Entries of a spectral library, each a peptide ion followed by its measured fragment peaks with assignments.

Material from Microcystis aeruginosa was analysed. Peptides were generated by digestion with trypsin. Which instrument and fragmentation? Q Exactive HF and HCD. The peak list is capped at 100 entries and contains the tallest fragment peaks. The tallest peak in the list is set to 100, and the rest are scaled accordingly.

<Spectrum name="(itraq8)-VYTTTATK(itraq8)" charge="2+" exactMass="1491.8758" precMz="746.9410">
<m_z>101.09 129.10 136.08 139.09 141.09 141.10 143.10 143.11 145.10 145.11 147.11 149.12 157.10 159.10 161.11 163.11 165.12 186.10 188.11 190.15 201.18 203.18 205.19 215.12 219.19 221.19 223.20 233.13 304.23 305.21 321.16 323.22 332.20 334.18 345.19 348.25 376.25 376.28 380.71 388.28 404.28 416.23 433.27 450.30 451.31 491.27 527.25 533.33 539.34 542.24 550.38 552.36 561.33 567.34 578.35 623.40 650.38 661.39 663.47 668.38 689.38 724.44 725.42 732.43 734.50 738.95 751.42 760.42 769.43 785.41 805.53 814.44 825.49 826.47 831.46 852.47 870.49 916.54 923.51 926.55 927.53 941.51 944.54 958.24 1042.56 1043.61 1044.59 1061.62 1089.61 1118.67 1171.68 1172.67 1188.68 1189.71 1275.71 1328.77 1330.79 1333.78 1348.78 1349.79</m_z>
<h>2 2 4 20 34 9 48 2 24 31 41 18 6 13 12 10 2 2 5 2 100 55 30 2 50 30 17 3 14 40 2 2 2 2 6 5 30 16 12 2 81 6 12 5 59 3 2 3 8 2 12 17 17 18 2 8 8 3 5 6 20 5 2 3 6 2 7 18 5 2 4 2 7 5 27 6 2 5 3 10 5 4 21 2 2 13 5 2 13 6 2 2 23 28 4 2 3 5 2 2</h>
<ion>"" "" "Imm-Y" "" "" "" "" "" "" "" "" "" "" "" "" "" "" "" "" "" "" "" "" "" "" "" "" "" "" "tag ion" "" "" "" "" "" "" "" "a1" "" "" "b1" "" "" "" "y1" "" "" "" "a2" "" "" "y2" "" "b2" "" "y3" "b3-H2O" "" "" "b3" "" "y4" "" "" "" "" "b4-H2O" "" "b4" "" "" "" "y5" "" "" "b5-H2O" "b5" "" "b6-H2O" "y6" "" "b6" "" "" "b7" "" "" "" "y7" "" "" "" "" "" "" "" "" "" "" ""</ion>
</Spectrum>
Match probability: 99%

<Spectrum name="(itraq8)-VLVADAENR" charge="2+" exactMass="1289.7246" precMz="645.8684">
<m_z>101.07 101.09 102.05 109.61 112.09 139.09 141.09 141.10 143.10 143.11 145.10 145.11 147.11 149.12 157.10 157.11 158.08 158.09 159.10 160.09 161.11 162.09 163.10 163.11 165.12 166.10 175.12 185.16 187.07 187.09 188.15 197.13 201.09 201.18 203.18 205.19 211.14 212.10 213.16 219.19 221.19 223.20 226.12 255.11 258.11 271.18 272.14 286.14 287.13 288.20 289.16 299.18 304.16 304.23 305.21 366.14 376.28 384.15 399.23 401.18 403.28 404.28 417.24 418.29 419.19 420.24 434.25 451.32 472.21 489.24 489.36 517.36 533.32 588.44 604.27 616.43 661.37 675.30 687.46 757.36 774.37 802.49 870.45 887.46 897.44 969.51 985.53 986.53 989.53 1070.53 1071.53 1072.55 1126.61 1128.60 1129.61 1142.61 1143.61 1144.62 1146.62 1149.62</m_z>
<h>2 2 6 5 13 12 27 8 34 5 21 25 31 10 5 5 3 19 9 19 17 9 27 10 4 13 84 6 5 4 2 2 4 68 32 17 3 3 8 29 13 5 4 8 5 6 26 7 5 10 69 5 47 16 31 5 18 2 2 5 4 92 6 4 5 27 8 10 8 100 6 34 8 2 10 14 3 25 5 4 27 14 10 56 2 7 10 80 5 5 5 10 3 5 7 5 5 13 15 8</h>
<ion>"" "" "Imm-E" "" "Imm-R-NH3" "" "" "" "" "" "" "" "" "" "" "y1-H2O" "" "y1-NH3" "" "" "" "" "" "" "" "" "y1" "" "" "" "" "" "" "" "" "" "" "" "" "" "" "" "" "" "int. ADA" "" "y2-NH3" "int. VAD" "" "" "y2" "" "" "" "" "" "a1" "" "" "y3-NH3" "" "b1" "" "" "" "" "" "" "y4-NH3" "y4" "a2" "b2" "" "a3" "y5" "b3" "" "y6" "b4" "" "y7" "b5" "" "y8" "" "" "" "" "" "" "" "" "" "" "" "" "" "" "" ""</ion>
</Spectrum>
Match probability: 99%

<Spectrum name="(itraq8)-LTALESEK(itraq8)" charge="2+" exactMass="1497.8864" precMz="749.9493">
<m_z>101.09 102.06 103.09 129.10 136.08 139.09 141.09 141.10 143.10 143.11 145.10 145.11 147.11 149.12 157.10 159.10 160.09 161.11 162.09 163.10 163.11 165.12 166.10 175.12 186.10 188.11 188.15 190.15 201.18 203.18 205.19 215.12 219.19 221.19 223.20 233.13 251.14 259.09 286.18 298.16 301.16 304.23 305.21 319.19 344.16 344.20 376.24 390.30 404.28 418.29 419.25 431.20 449.20 450.31 451.32 462.30 468.27 475.31 490.29 501.33 509.28 517.36 519.34 520.31 522.35 546.35 547.34 560.24 564.40 572.37 580.36 590.38 603.37 667.39 686.41 695.43 703.46 777.40 778.42 796.44 804.49 823.45 832.50 901.52 909.51 919.53 936.54 980.56 1048.58 1065.60 1081.61 1176.67 1193.69 1194.69 1280.72 1281.70 1336.76 1337.78 1354.78 1356.78</m_z>
<h>2 2 2 4 2 16 24 15 33 5 30 27 36 15 5 10 7 15 4 8 10 6 7 4 2 10 4 1 100 44 26 3 52 19 11 2 5 3 2 2 1 11 29 2 4 2 2 13 6 55 7 2 2 2 48 2 2 6 6 11 2 2 9 4 2 2 2 1 5 4 5 18 6 11 4 5 9 1 5 7 4 2 10 4 5 3 1 5 5 2 9 2 5 22 3 2 2 3 2 2</h>
<ion>"" "Imm-E" "" "" "" "" "" "" "" "" "" "" "" "" "" "" "" "" "" "" "" "" "" "" "" "" "" "" "" "" "" "" "" "" "" "" "" "" "int. TAL" "" "" "" "tag ion" "" "" "" "" "a1" "" "b1" "" "" "" "" "y1" "" "" "" "" "b2-H2O" "" "" "b2" "" "" "" "" "" "" "b3-H2O" "y2" "b3" "" "y3" "" "" "b4" "" "y4-H2O" "y4" "" "" "b5" "b6-H2O" "y5" "b6" "" "y6" "b7" "" "y7" "" "" "" "" "" "" "" "" ""</ion>
</Spectrum>
Match probability: 99%